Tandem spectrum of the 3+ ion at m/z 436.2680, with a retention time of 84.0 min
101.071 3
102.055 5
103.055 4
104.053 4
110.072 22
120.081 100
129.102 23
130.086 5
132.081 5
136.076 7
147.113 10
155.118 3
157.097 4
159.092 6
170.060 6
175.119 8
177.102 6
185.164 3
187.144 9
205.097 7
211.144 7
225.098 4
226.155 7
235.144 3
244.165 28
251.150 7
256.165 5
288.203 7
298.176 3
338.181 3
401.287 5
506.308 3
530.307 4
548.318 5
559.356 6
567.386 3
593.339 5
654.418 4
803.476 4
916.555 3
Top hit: FGVVLHSPLIPK
Estimated probability: 0.90
Mods: none
Calculated monoisotopic mass: 1305.7809 Da
Share of listed intensity explained: 70%
Bond coverage: 5 of 11
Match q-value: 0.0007
Residues whose order the peaks leave open: F1-G2, V3-H6, P8-I10
Fragment assignments: 120.081 imm. F, 244.165 y(2), 129.102 y(1)-H2O, 110.072 imm. H, 147.113 y(1), 205.097 b(2), 226.155 y(2)-H2O, 211.144 int(PL), 251.150 int(LH), 177.102 a(2), 256.165 int(GVV), 130.086 y(1)-NH3, 225.098 int(HS), 157.097 int(GV), 654.418 y(6), 567.386 y(5), 298.176 int(SPL), 338.181 int(LHS)

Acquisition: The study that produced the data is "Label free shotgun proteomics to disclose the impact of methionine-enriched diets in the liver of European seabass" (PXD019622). Species: Dicentrarchus labrax. Proteolysis was carried out with trypsin. Mass spectrometer used: Q Exactive.